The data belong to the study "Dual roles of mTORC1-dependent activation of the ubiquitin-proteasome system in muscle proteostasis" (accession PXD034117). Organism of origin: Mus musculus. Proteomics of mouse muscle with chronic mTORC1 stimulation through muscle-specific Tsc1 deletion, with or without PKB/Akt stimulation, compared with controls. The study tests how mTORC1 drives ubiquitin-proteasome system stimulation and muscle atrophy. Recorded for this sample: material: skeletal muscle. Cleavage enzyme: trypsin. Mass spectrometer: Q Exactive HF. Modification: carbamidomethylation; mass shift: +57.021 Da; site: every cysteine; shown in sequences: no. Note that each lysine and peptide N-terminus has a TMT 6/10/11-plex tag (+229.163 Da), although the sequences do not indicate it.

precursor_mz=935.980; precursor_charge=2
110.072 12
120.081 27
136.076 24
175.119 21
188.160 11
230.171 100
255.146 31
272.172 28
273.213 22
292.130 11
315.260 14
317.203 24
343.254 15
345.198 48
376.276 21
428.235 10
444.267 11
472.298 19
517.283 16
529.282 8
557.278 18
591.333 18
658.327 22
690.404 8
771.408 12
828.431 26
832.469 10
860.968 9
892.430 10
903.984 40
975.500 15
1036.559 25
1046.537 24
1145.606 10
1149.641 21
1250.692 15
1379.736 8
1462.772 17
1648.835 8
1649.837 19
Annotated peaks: {"y1 +R": 175.119, "y2 +P": 272.172, "y7": 832.469, "y9 +GF": 1036.559, "y10 +I": 1149.641, "y11 +T": 1250.692, "y12 +E": 1379.736, "b1 +D": 345.198, "b6": 892.430, "y2-NH3": 255.146, "y13-CH4SO": 1462.772, "b2-CH4SO": 428.235, "b3-CH4SO": 557.278, "b4-CH4SO": 658.327, "b5-CH4SO": 771.408, "b6-CH4SO": 828.431, "b7-CH4SO": 975.500, "b8-CH4SO": 1046.537, "b9-CH4SO": 1145.606, "a1": 317.203, "precursor-CH4SO²⁺": 903.984, "imm. F": 120.081, "imm. Y": 136.076, "intact tag": 230.171}
Best hit: DM(+15.99)ETIGFAVYQVPR (confidence 0.90)
Formula: C81[13C]4H132N19[15N]O25S
Cleavages seen: 9 of 13
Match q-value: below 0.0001
Source protein: Calpain-1 catalytic subunit (Capn1, O35350)
Position in protein: 437-450
Measured neutral mass: 1869.945 Da
Stretches of unproven order: A8-V12